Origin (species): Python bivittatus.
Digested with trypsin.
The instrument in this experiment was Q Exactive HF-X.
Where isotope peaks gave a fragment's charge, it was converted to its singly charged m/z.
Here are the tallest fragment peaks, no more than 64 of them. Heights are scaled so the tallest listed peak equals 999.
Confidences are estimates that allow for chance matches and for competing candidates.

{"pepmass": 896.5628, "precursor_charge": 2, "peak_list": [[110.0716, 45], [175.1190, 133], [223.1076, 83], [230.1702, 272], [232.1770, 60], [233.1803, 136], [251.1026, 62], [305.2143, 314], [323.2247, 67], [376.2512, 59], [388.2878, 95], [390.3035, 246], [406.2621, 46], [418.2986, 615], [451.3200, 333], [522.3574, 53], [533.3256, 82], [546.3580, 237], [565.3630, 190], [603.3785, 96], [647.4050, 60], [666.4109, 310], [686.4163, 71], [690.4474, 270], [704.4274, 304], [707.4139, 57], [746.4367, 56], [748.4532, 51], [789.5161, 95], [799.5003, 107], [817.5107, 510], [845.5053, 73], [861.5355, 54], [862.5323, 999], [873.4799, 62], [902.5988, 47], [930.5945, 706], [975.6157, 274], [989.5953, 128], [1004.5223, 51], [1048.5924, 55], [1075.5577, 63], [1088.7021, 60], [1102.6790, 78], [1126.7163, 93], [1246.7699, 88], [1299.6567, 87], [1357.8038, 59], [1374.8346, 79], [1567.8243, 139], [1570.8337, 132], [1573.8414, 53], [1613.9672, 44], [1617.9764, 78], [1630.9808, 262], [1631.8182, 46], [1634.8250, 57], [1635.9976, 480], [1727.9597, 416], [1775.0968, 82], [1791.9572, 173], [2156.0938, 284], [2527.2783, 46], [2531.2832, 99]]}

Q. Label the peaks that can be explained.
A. 451.3200: y1+; 565.3630: y2+; 666.4109: y3+; 862.5323: y5+; 975.6157: y6+; 1088.7021: y7+; 1246.7699: y9+; 1374.8346: y10+; 418.2986: b1+; 546.3580: b2+; 603.3785: b3+; 704.4274: b4+; 817.5107: b5+; 930.5945: b6+; 1126.7163: b8+; 748.4532: y4-NH3+; 845.5053: y5-NH3+; 1357.8038: y10-NH3+; 686.4163: b4-H2O+; 799.5003: b5-H2O+; 390.3035: a1+; 789.5161: a5+; 902.5988: a6+; 305.2143: tag ion

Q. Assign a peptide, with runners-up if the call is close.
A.
  (tmtpro)-IQGTILPVTNK(tmtpro) (confidence 0.99)

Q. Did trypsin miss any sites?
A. No missed cleavages.

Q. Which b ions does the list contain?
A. b1, b2, b3, b4, b5, b6 and b8.

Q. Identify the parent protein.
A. Ribosomal L1 domain-containing protein 1 (RSL1D1, A0A9F2KTW3), residues 181 to 191.

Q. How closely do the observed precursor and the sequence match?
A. The deviation from the calculated m/z of 896.5630 is -0.3 ppm.